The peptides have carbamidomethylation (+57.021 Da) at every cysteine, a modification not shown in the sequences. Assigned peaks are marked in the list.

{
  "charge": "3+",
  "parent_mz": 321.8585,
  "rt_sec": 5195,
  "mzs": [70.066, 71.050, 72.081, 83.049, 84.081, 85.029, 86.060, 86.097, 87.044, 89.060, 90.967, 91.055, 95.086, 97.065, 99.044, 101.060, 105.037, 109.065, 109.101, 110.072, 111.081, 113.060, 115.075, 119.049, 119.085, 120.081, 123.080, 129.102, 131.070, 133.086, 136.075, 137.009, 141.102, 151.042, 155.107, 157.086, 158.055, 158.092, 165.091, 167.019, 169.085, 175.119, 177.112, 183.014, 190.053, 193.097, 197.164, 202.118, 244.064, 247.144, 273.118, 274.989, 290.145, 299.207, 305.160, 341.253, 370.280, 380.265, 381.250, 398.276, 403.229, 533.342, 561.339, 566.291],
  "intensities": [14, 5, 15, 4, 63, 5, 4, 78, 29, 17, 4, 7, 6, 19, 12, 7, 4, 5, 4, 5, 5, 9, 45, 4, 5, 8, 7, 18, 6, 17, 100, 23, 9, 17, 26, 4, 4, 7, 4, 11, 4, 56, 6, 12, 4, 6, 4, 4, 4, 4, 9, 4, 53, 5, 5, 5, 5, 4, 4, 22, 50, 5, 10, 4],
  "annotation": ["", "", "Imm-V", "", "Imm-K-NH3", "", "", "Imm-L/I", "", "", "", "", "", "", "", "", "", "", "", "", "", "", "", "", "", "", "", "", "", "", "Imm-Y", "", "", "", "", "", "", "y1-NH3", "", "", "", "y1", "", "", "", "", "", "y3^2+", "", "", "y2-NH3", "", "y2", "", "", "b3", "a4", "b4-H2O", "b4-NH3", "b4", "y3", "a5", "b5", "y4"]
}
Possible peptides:
#1 KLVGYLDR (0.99)
PTMs: none; Monoisotopic mass: 962.5549 Da; Error: -1.3 ppm; Intensity explained: 54%; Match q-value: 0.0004

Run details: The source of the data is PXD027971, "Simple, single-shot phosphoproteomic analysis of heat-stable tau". Species in the dataset: Macaca mulatta and Rattus norvegicus. Sample details: material: dorsolateral prefrontal cortex; time: 19.5 years of age; age group: aged, low tau phosphorylation; extract: heat-stable fraction, total lysate (unenriched). Protease used: trypsin. MS/MS acquired on Q Exactive.